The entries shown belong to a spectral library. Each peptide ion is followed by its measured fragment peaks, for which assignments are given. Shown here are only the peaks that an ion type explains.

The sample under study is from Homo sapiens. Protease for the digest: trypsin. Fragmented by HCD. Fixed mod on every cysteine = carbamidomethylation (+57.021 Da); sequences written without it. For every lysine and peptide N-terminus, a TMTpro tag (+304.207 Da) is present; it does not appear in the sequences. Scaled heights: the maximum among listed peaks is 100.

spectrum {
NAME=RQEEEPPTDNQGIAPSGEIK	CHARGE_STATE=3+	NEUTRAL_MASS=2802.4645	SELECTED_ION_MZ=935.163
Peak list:
'185.092': 9 [PS internal]
'305.215': 14 [intact tag]
'371.156': 20 [PSGE internal]
'411.187': 9 [PPTD internal]
'451.321': 69 [y(1)]
'467.780': 15 [y(6)^2+]
'488.754': 13 [b(5)^2+]
'503.298': 11 [y(7)^2+]
'537.281': 16 [b(6)^2+]
'564.403': 35 [y(2)]
'653.289': 9 [PPTDNQ internal]
'693.444': 15 [y(3)]
'693.844': 57 [b(9)^2+]
'718.416': 9 [b(3)]
'742.353': 8 [b(10)-NH3^2+]
'750.467': 30 [y(4)]
'750.864': 24 [b(10)^2+]
'814.892': 36 [b(11)^2+]
'819.469': 6 [a(4)]
'834.400': 8 [b(12)-H2O^2+]
'834.896': 16 [b(12)-NH3^2+]
'837.499': 38 [y(5)]
'843.404': 100 [b(12)^2+]
'847.462': 19 [b(4)]
'891.437': 9 [b(13)-NH3^2+]
'899.948': 29 [b(13)^2+]
'916.541': 7 [y(6)-H2O]
'948.507': 25 [a(5)]
'959.477': 18 [b(5)-NH3]
'976.501': 70 [b(5)]
'1005.590': 45 [y(7)]
'1175.696': 7 [y(9)]
'1386.679': 21 [b(9)]
'1685.804': 9 [b(12)]
}
Confidence in the match: 99%